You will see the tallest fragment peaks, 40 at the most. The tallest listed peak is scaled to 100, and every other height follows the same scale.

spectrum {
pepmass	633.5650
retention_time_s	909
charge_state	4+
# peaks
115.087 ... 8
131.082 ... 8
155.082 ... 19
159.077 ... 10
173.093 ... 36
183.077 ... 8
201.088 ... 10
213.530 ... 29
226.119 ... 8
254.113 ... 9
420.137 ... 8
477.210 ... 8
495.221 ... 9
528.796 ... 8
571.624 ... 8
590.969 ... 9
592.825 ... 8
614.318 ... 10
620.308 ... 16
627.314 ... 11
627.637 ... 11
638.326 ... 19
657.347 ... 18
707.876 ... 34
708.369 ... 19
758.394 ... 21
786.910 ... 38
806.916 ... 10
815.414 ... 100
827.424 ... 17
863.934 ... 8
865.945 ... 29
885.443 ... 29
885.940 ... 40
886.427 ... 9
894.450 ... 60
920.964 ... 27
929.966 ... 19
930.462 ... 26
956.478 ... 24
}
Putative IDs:
- EAAGTTAAAGTGGTTEQPPRHREHK - 90%
PTMs: none; Monoisotopic mass: 2530.2273 Da; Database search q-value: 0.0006; Protein's organism: Mus musculus; Neutral mass: 2530.231 Da
Fragment assignments:
131.082  GT-CO internal
159.077  GT internal
173.093  a2
183.077  b2-H2O
201.088  b2
226.119  QP internal
254.113  b3-H2O
528.796  y8(2+)
592.825  y9(2+)
620.308  y17(3+)
657.347  y10(2+)
707.876  y11(2+)
758.394  y12(2+)
786.910  y13(2+)
815.414  y14(2+)
865.945  y15(2+)
885.443  y16-H2O(2+)
885.940  y16-NH3(2+)
894.450  y16(2+)
920.964  y17-H2O(2+)
929.966  y17(2+)
930.462  y17(2+) M+1
956.478  y18-H2O(2+)

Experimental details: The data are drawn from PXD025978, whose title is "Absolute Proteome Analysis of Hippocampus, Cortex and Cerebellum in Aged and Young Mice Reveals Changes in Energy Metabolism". The sample was sourced from Mus musculus. Recorded for this sample: strain: C57BL/10J; extract: SDS lysate, MED FASP LysC and trypsin digest. Protease for the digest: trypsin. The spectra come from Q Exactive HF, and fragmentation was by HCD.